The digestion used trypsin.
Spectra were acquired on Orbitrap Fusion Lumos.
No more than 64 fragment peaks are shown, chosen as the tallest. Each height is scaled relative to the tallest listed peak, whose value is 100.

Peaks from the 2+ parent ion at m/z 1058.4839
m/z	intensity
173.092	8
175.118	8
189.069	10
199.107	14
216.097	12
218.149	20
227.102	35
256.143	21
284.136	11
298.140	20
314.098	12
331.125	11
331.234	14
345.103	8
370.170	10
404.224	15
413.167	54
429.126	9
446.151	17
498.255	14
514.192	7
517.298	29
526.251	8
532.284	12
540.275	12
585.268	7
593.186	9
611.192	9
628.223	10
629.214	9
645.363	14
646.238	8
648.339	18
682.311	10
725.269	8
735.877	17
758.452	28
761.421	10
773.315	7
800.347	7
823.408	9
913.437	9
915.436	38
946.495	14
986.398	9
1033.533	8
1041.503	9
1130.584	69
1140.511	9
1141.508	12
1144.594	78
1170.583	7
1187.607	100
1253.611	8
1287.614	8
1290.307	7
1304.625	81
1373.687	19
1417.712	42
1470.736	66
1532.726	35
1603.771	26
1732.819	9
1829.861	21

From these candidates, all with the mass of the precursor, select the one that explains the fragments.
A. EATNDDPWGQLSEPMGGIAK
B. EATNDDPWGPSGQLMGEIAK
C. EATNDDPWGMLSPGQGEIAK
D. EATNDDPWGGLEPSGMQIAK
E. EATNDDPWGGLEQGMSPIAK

The answer is EATNDDPWGPSGQLMGEIAK, option B. How many b and y ions does each candidate match? 9 for A, 13 for B, 11 for C, 9 for D and 9 for E.

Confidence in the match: 99%
What each peak is:
  1187.61 y12
  1130.58 y11
  1470.74 y14
  517.30 y5
  218.15 y2
  1373.69 y13
  648.34 y6
  446.15 int TNDD
  735.88 y14²⁺
  331.23 y3
  946.50 y9
  331.13 int TND
  761.42 y7
  628.22 b6-H2O
  370.17 int PSGQ
  345.10 int NDD
  725.27 b7-H2O
  1033.53 y10
  646.24 b6
  173.09 a2
  1170.58 y12-NH3
  514.19 int DDPW